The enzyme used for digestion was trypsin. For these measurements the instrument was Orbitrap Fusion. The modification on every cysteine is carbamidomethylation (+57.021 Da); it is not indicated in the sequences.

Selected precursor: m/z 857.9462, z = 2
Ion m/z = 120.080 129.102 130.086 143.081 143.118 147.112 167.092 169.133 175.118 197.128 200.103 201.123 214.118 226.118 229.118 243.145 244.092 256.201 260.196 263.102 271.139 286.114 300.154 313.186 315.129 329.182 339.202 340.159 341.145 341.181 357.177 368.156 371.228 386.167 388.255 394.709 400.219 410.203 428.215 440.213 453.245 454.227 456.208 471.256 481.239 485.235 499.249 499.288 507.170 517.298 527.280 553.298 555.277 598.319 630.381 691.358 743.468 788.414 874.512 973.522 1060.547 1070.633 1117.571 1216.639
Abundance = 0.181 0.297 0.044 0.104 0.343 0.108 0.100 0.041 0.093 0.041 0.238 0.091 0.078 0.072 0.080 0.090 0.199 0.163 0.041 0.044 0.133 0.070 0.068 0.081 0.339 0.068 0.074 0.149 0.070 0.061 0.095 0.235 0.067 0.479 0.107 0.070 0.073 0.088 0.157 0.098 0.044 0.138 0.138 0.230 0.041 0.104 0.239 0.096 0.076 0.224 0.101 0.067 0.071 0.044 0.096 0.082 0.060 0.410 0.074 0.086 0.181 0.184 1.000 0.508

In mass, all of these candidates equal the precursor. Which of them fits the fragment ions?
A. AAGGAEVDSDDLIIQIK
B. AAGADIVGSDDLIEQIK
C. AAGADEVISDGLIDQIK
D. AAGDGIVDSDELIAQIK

B (AAGADIVGSDDLIEQIK).

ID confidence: high
Fragment matches:
y1: 147.112
y2: 260.196
y3: 388.255
y4: 517.298
y5: 630.381
y6: 743.468
y8: 973.522
y9: 1060.547
y10: 1117.571
y11: 1216.639
b2: 143.081
b3: 200.103
b4: 271.139
b5: 386.167
b6: 499.249
b7: 598.319
y1-H2O: 129.102
y1-NH3: 130.086
y3-NH3: 371.228
y4-H2O: 499.288
b5-H2O: 368.156
b6-H2O: 481.239
a4: 243.145
a6: 471.256
int. DI-CO: 201.123
int. DI: 229.118
int. GAD: 244.092
int. ADI: 300.154
int. AGAD: 315.129
int. GADI: 357.177